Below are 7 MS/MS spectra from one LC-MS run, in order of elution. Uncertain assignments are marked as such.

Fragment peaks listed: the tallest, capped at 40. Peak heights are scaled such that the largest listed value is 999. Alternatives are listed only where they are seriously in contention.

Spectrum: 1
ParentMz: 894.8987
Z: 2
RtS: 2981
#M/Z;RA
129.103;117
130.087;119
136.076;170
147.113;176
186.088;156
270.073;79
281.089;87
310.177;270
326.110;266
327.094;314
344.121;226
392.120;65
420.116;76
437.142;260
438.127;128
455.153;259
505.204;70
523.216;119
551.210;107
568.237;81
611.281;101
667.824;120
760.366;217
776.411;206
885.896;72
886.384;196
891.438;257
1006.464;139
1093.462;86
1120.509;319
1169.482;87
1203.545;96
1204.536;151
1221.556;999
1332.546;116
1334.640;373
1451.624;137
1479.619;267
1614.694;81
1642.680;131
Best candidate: N[-17.0265]GDGQITNDDRYFYK
Confidence in the match: medium, 70%
Next best: something else (very low, 30%)
Neutral mass: 1787.783 Da
Fragment annotation:
y_1-H2O 129.103
y_1-NH3 130.087
Y immonium 136.076
y_1 147.113
internal-GQ 186.088
b_3 270.073
y_2 310.177
b_4 327.094
b_5-H2O 437.142
b_5-NH3 438.127
b_5 455.153
b_6-NH3 551.210
b_6 568.237
y_9++ 611.281
y_10++ 667.824
y_12++ 760.366
y_5 776.411
parent-H2O++ 885.896
parent-NH3++ 886.384
y_6 891.438
y_7 1006.464
y_8 1120.509
b_11 1169.482
y_9-H2O 1203.545
y_9-NH3 1204.536
y_9 1221.556
b_12 1332.546
y_10 1334.640
a_13 1451.624
b_13 1479.619
a_14 1614.694
b_14 1642.680

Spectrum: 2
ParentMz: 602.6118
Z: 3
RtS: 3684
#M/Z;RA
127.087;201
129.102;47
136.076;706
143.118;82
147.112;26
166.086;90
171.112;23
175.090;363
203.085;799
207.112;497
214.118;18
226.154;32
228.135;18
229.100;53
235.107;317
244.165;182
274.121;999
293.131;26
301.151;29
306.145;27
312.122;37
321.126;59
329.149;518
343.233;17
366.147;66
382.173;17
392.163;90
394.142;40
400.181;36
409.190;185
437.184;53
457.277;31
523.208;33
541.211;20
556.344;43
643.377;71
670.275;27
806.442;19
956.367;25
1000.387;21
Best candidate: AVGVTDFDGNYSVNVPK + an aluminium ion in place of three protons (+23.958 Da) (site open)
Confidence in the match: medium, 75%
Next best: something else (very low, 25%)
Neutral mass: 1804.814 Da
Fragment annotation:
y_1-H2O 129.102
Y immonium 136.076
a_2 143.118
y_1 147.112
b_2 171.112
y_2-H2O 226.154
b_3 228.135
y_2 244.165
internal-SVN 301.151
y_3 343.233
y_4 457.277
y_5 556.344
y_6 643.377
y_7 806.442
b_10 1000.387

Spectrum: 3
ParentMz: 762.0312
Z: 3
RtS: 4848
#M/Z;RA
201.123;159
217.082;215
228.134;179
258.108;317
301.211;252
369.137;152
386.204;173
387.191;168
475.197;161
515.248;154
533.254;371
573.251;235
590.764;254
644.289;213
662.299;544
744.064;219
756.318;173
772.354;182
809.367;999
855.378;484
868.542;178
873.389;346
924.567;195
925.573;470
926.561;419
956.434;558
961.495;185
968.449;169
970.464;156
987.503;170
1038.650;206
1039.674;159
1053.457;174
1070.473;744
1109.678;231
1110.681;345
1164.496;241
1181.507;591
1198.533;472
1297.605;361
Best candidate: VSEQEAQTLVQNFFEEQEK at M+1
Confidence in the match: high, 99%
Next best: none
PTMs: none | Backbone bonds with an ion: 11 of 18 | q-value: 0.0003 | Protein match: Peptidyl-prolyl cis-trans isomerase (fklB, D8DZT3) | Neutral mass: 2283.072 Da (M+1 peak)
Fragment annotation:
internal-SE 217.082
internal-VQ 228.134
internal-EQ 258.108
y_3-H2O 386.204
y_3-NH3 387.191
y_4-H2O 515.248
y_4 533.254
b_5 573.251
y_9-H2O++ 590.764
b_6 644.289
y_5 662.299
b_7 772.354
y_6 809.367
b_8-H2O 855.378
b_8 873.389
y_7 956.434
y_8-NH3 1053.457
y_8 1070.473
y_9-NH3 1181.507
y_9 1198.533
y_10 1297.605

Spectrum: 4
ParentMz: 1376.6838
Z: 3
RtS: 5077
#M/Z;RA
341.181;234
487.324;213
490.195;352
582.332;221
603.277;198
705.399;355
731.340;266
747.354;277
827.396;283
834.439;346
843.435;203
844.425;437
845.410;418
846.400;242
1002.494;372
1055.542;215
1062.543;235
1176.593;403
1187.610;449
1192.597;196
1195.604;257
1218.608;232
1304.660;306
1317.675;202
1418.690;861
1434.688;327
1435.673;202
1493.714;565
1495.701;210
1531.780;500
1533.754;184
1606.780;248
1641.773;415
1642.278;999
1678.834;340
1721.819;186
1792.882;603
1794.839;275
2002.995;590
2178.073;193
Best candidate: NM[+15.9949]LDIQIPLDNNETYGYLPLADLPEAEYNAEKDVTK at M+2
Confidence in the match: low, 55%
Next best: NM[+15.9949]LDIQIPLDN[+0.9840]NETYGYLPLADLPEAEYNAEKDVTK at M+1 (very low, 15%); NM[+15.9949]LDIQIPLDNN[+0.9840]ETYGYLPLADLPEAEYNAEKDVTK at M+1 (very low, 15%)
The 1 Da shift has two readings: isotope or deamidation.
Protein match: Uncharacterized protein (PBR_2624, D8DYX9) | Neutral mass: 4127.030 Da (M+2 peak)
Fragment annotation (first sequence):
b_4 490.195
b_5 603.277
b_6 731.340
y_13++ 747.354
b_7-NH3 827.396
b_7 844.425
y_13 1493.714
y_14 1606.780
y_29++ 1641.773
y_29++ isotope 1642.278
y_15 1721.819
y_16 1792.882
y_18 2002.995

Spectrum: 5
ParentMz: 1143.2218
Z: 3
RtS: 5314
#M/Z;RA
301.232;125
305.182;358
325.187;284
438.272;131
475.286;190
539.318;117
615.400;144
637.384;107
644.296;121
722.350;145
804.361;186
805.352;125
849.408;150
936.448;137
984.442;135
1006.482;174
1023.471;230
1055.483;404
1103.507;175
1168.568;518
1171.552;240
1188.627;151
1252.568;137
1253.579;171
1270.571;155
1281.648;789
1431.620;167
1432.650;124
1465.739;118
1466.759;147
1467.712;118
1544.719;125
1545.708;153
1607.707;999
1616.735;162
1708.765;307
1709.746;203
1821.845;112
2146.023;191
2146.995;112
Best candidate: LHPDYEASAAIIPNLLTPEEMDNAVTMLSDR at M+1
Confidence in the match: fairly high, 85%
Next best: something else (very low, 15%)
PTMs: none | Backbone bonds with an ion: 9 of 30 | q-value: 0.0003 | Protein match: Putative alkyl hydroperoxide reductase/ Thiol specific antioxidant/ Mal allergen (PBR_1814, D8DUR3) | Neutral mass: 3426.644 Da (M+1 peak)
Fragment annotation:
internal-IPN 325.187
internal-IIPN 438.272
internal-PNLLT 539.318
y_6 722.350
y_14++ 804.361
b_9 984.442
b_10 1055.483
y_10-H2O 1103.507
b_11 1168.568
y_11 1252.568
y_11 isotope 1253.579
b_12 1281.648
y_14 1607.707
y_15 1708.765
y_16 1821.845
y_19 2146.023

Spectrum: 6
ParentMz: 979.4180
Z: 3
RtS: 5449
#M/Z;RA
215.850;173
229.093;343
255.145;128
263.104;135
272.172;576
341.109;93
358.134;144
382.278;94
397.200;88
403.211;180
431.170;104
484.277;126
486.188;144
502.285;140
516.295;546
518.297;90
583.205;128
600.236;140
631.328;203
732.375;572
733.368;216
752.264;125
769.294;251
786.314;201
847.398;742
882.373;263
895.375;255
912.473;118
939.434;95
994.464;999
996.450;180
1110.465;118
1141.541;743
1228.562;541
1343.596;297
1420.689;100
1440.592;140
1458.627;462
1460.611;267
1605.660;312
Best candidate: NNEQNWLNNW[+15.9949]FDDSFFDTDLMPR at M+2
Confidence in the match: fairly high, 95%
Next best: none
PTMs: oxidation on W10 | Backbone bonds with an ion: 16 of 22 | Protein match: Small heat shock protein (hsp20, D8DTJ5) | Neutral mass: 2935.232 Da (M+2 peak)
Fragment annotation:
b_2 229.093
y_2-NH3 255.145
internal-FD 263.104
y_2 272.172
b_3-NH3 341.109
b_3 358.134
y_3 403.211
internal-NNW[+15.9949] 431.170
b_4 486.188
y_4 516.295
b_5-NH3 583.205
b_5 600.236
y_5 631.328
y_6 732.375
b_6-NH3 769.294
b_6 786.314
y_7 847.398
b_7-NH3 882.373
y_14-H2O++ 895.375
y_8 994.464
b_9-NH3 1110.465
y_9 1141.541
y_10 1228.562
y_11 1343.596
y_12-H2O 1440.592
y_12 1458.627

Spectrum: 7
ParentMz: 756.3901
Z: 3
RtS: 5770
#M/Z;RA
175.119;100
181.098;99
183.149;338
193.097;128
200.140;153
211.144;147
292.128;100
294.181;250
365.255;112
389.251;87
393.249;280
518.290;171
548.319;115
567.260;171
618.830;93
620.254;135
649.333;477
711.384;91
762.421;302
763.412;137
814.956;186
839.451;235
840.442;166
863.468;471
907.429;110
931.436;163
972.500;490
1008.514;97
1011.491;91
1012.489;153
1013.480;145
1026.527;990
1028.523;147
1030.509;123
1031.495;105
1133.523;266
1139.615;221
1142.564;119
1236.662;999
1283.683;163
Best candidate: GSMFNTPPVVPIYTLMETLR at M+1
Confidence in the match: high, 99%
Next best: none
PTMs: none | Backbone bonds with an ion: 11 of 19 | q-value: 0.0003 | Protein match: Phosphoserine aminotransferase (serC, D8DWG2) | Neutral mass: 2266.148 Da (M+1 peak)
Fragment annotation:
y_1 175.119
internal-PI-CO 183.149
internal-PI 211.144
internal-PPV 294.181
y_3 389.251
internal-PPVV 393.249
y_4 518.290
y_10++ 618.830
b_6-H2O 620.254
y_5 649.333
y_6 762.421
y_14++ 814.956
y_7 863.468
b_9 931.436
y_8-H2O 1008.514
b_10-H2O 1012.489
b_10-NH3 1013.480
y_8 1026.527
b_10 1030.509
y_9 1139.615
y_10 1236.662

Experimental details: Sample: Segatella baroniae B14. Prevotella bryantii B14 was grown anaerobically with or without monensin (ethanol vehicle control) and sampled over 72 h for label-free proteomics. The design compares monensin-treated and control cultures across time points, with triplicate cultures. Experimental condition: strain: B14; material: cells; medium: M2-B. Proteins were cut into peptides with trypsin. Spectra were recorded on Q Exactive HF using HCD fragmentation.